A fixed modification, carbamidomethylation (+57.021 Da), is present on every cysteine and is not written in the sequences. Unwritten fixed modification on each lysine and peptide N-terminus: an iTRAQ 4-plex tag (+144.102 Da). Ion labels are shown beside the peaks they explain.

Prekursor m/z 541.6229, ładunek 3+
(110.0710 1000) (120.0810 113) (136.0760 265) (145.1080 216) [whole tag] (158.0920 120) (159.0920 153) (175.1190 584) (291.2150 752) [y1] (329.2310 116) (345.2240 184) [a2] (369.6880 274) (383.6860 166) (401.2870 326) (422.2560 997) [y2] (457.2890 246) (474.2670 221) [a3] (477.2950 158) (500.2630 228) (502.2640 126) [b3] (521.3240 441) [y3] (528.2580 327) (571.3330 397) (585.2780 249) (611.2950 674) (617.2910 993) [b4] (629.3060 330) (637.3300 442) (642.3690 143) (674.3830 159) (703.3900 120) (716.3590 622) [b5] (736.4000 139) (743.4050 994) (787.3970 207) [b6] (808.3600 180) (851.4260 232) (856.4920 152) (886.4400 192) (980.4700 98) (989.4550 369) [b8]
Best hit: VEEDVASDLVMK (confident)
Modified residues: only the fixed ones
Molecular formula: C64[13C]6H119N15[15N]2O24S
Precursor error: -0.5 ppm
Intensity explained: 37%
Bonds covered: 8 of 11
Protein: UDP-glucose:glycoprotein glucosyltransferase 1 (Uggt1, Q6P5E4)
Taxon: Mus musculus
Precursor neutral mass: 1621.847 Da
Residues whose order the peaks leave open: V1-E3, S7-D8

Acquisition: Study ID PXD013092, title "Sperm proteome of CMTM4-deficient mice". The sample comes from Mus musculus. Experimental condition: material: sperm; itraq mix: Cmtm4 knockout and wild type. Protease used: trypsin. The mass spectrometer used for acquisition was Q Exactive.